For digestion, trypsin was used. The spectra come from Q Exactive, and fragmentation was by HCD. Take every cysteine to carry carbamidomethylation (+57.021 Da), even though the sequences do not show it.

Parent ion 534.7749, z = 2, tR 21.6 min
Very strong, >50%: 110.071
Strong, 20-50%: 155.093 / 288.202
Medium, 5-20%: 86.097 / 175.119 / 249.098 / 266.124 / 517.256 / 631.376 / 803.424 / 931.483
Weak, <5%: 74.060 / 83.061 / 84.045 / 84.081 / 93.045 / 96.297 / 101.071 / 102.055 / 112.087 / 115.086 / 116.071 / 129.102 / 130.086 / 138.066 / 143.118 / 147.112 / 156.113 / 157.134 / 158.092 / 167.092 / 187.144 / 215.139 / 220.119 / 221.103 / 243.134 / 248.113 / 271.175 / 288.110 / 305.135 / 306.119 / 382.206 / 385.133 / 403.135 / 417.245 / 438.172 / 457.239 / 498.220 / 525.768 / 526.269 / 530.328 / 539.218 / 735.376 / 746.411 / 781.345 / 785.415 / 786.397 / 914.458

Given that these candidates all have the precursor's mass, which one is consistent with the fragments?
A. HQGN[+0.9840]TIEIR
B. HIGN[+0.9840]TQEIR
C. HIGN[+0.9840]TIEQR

A

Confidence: 99%
Peak identities:
y1: 175.119
y2: 288.202
y3: 417.245
y4: 530.328
y5: 631.376
y7: 803.424
y8: 931.483
b2: 266.124
b4: 438.172
b5: 539.218
b7: 781.345
y1-NH3: 158.092
y2-NH3: 271.175
y7-H2O: 785.415
y7-NH3: 786.397
y8-NH3: 914.458
y8-H2O²⁺: 457.239
b2-H2O: 248.113
b2-NH3: 249.098
b3-H2O: 305.135
b3-NH3: 306.119
parent-H2O²⁺: 525.768
int TI-CO: 187.144
int TI: 215.139
int IE: 243.134
Imm-T: 74.060
Imm-E-H2O: 84.045
Imm-L/I: 86.097
Imm-Q: 101.071
Imm-E: 102.055
Imm-H: 110.071
Imm-R-NH3: 112.087
parent-H2O²⁺ 13C: 526.269